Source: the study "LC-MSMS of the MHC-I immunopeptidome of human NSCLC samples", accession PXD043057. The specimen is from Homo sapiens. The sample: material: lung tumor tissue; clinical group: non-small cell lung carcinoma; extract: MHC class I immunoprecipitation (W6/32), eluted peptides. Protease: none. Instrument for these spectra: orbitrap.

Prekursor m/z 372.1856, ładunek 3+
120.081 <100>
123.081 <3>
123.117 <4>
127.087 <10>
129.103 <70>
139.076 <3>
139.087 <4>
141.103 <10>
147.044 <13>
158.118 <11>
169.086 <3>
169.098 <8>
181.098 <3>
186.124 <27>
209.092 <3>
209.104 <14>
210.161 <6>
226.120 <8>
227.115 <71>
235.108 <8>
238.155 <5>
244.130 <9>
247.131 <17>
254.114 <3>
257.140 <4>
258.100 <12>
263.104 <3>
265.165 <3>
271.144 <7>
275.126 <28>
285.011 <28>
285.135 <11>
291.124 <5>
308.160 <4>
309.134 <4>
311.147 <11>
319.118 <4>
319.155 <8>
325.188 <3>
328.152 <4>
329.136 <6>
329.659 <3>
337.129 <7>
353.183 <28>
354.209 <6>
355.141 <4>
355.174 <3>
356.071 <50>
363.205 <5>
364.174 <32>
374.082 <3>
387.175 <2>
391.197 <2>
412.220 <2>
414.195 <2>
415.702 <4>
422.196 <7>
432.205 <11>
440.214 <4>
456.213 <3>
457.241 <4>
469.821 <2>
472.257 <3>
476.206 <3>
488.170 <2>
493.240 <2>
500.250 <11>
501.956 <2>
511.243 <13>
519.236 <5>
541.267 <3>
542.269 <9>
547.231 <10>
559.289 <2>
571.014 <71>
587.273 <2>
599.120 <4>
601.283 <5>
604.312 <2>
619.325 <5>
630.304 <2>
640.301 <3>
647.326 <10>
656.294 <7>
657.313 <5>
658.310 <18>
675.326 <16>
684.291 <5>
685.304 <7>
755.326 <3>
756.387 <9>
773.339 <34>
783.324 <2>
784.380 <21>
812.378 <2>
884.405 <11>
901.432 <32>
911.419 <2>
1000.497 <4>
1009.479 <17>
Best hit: NVKDFFHHA [99%]
Mods: none; Chemical formula: C52H71N15O13; Monoisotopic mass: 1113.5356 Da; Precursor error: -0.5 ppm; Matched intensity: 37%; Bond coverage: 7 of 8; Protein's organism: Homo sapiens; Stretches of unproven order: H8-A9
Annotated peaks: 120.081 -> F immonium; 186.124 -> a2; 209.104 -> y2-H2O; 227.115 -> y2; 325.188 -> b3-NH3; 329.659 -> y5^2+; 364.174 -> y3; 387.175 -> y6^2+; 391.197 -> int(KDF); 422.196 -> int(FHH); 432.205 -> int(FFH); 440.214 -> b4-NH3; 457.241 -> b4; 511.243 -> y4; 547.231 -> int(DFFH); 604.312 -> b5; 658.310 -> y5; 755.326 -> y6-H2O; 773.339 -> y6; 884.405 -> y7-NH3; 901.432 -> y7; 1000.497 -> y8